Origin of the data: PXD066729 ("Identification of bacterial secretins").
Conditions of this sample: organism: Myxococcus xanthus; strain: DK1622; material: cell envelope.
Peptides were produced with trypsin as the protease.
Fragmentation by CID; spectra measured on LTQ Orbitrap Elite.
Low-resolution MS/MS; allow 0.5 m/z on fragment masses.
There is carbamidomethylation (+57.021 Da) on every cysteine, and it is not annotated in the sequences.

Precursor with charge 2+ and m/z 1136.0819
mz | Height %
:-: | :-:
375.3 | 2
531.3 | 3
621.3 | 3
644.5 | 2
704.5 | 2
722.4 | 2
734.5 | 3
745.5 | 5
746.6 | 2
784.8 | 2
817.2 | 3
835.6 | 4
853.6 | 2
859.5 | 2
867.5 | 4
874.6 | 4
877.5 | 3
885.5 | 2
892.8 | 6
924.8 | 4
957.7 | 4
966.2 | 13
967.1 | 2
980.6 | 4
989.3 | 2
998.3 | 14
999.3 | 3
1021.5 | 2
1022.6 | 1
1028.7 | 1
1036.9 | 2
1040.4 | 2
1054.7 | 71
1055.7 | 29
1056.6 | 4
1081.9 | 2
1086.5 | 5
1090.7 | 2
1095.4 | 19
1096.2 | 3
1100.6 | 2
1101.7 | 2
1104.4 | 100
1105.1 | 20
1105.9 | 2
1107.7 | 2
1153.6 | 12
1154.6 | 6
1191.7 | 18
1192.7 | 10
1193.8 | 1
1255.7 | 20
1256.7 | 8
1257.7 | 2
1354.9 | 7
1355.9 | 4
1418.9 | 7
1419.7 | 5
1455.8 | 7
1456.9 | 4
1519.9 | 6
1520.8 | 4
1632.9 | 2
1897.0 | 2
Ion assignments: y3 = 375.3, y5 = 531.3, y6 = 644.5, y7 = 745.5, y8 = 874.6, y11 = 1255.7, y12 = 1418.9, y13 = 1519.9, y14²⁺ = 817.2, y15²⁺ = 867.5, y17²⁺ = 924.8, y18²⁺ = 998.3, y19²⁺ = 1054.7, b10 = 1153.6, b17 = 1897.0, y10-H2O = 1100.6, y10-NH3 = 1101.7, b6-H2O = 621.3, b7-H2O = 734.5, b8-H2O = 835.6, y7 iso1 = 746.6, b10 iso1 = 1154.6, y11 iso1 = 1256.7, y12 iso1 = 1419.7, y13 iso1 = 1520.8
First choice: YIFGGTLTYHPM(+15.99)ETLGVSLR (99%)
Modified residues: oxidation on M12
Monoisotopic mass: 2270.1405 Da
Error: +3.8 ppm
Share of listed intensity explained: 40%
From protein: Outer membrane beta-barrel domain-containing protein (MXAN_2540, Q1D9B4)
Location: 79-98
Neutral mass: 2270.149 Da
Residues whose order the peaks leave open: P11-M12, G16-V17, S18-R20